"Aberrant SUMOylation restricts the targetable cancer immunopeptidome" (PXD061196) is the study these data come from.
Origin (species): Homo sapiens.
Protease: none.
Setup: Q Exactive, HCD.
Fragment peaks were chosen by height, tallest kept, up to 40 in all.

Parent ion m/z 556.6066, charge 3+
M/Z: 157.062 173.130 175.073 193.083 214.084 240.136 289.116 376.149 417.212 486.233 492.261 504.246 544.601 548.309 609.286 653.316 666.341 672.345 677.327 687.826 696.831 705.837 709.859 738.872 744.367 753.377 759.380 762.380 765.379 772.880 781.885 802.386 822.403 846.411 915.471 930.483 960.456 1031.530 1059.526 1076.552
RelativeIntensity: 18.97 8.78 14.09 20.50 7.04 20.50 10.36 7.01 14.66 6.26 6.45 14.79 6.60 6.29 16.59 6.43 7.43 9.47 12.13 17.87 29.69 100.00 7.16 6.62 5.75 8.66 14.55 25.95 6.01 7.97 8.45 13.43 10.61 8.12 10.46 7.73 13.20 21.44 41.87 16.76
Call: GSIGGRGSSSGGVKSSGGSS [almost certain]
Modifications: none; Formula: C63H110N24O29; Calculated mass: 1666.7871 Da; Error: +6.5 ppm; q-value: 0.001; Protein match: Keratin, type II cytoskeletal 1 (KRT1, P04264); Precursor neutral mass: 1666.798 Da; Order taken from the database: G1-S2, G5-S8, K14-G17
Peak assignments:
175.073 y2-H2O
193.083 y2
240.136 b3-H2O
289.116 y4-H2O
376.149 y5-H2O
609.286 y7
672.345 b8
677.327 y16++
696.831 y17-H2O++
705.837 y17++
709.859 b17++
753.377 y18-H2O++
759.380 b9
762.380 y18++
765.379 y9
772.880 b19-H2O++
781.885 b19++
822.403 y10
846.411 b10
960.456 b12
1031.530 a13
1059.526 b13